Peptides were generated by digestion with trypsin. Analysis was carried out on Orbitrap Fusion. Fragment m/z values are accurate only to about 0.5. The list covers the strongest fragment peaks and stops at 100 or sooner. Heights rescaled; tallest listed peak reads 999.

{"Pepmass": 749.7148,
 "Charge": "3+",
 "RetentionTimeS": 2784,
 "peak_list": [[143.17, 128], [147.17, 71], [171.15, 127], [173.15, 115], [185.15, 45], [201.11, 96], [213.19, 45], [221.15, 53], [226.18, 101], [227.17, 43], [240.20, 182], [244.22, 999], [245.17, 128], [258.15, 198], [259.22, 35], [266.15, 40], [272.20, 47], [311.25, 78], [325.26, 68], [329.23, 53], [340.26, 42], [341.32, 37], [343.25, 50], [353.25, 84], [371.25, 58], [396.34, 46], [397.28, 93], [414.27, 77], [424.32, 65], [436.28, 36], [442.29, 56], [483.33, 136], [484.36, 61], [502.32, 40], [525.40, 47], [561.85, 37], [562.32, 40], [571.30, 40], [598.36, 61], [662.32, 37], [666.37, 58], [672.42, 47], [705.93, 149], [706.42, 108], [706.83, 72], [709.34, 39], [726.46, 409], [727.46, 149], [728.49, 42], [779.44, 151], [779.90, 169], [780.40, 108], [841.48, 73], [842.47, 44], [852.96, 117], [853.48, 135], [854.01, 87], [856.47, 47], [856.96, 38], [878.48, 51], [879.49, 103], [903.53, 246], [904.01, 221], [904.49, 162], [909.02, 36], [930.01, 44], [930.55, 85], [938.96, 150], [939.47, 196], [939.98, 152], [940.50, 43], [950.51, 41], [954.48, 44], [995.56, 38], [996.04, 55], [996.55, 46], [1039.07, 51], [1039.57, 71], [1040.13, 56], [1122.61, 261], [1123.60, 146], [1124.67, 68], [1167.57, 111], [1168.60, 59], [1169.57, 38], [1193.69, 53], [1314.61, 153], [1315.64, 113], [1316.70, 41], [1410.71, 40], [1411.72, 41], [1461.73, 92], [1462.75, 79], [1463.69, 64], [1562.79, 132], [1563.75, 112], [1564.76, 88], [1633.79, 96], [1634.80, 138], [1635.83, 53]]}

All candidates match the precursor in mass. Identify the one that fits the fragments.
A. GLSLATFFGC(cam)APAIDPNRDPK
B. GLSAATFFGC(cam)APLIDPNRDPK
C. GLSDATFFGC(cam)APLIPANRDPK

A; GLSLATFFGC(cam)APAIDPNRDPK.

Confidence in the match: very strong
Explained peaks:
mz,ion
143.17,a2
147.17,y1
171.15,b2
226.18,y2-H2O
240.20,b3-H2O
244.22,y2
258.15,b3
343.25,a4
353.25,b4-H2O
371.25,b4
414.27,a5
424.32,b5-H2O
442.29,b5
525.40,b6-H2O
561.85,y10²⁺
672.42,b7-H2O
705.93,y13²⁺
726.46,y6
727.46,y6 isotope
779.44,y14²⁺
841.48,y7
842.47,y7 isotope
852.96,y15²⁺
903.53,y16²⁺
930.01,y17-H2O²⁺
938.96,y17²⁺
954.48,y8
995.56,y18²⁺
1039.07,y19²⁺
1122.61,y10
1123.60,y10 isotope
1193.69,y11
1410.71,y13
1411.72,y13 isotope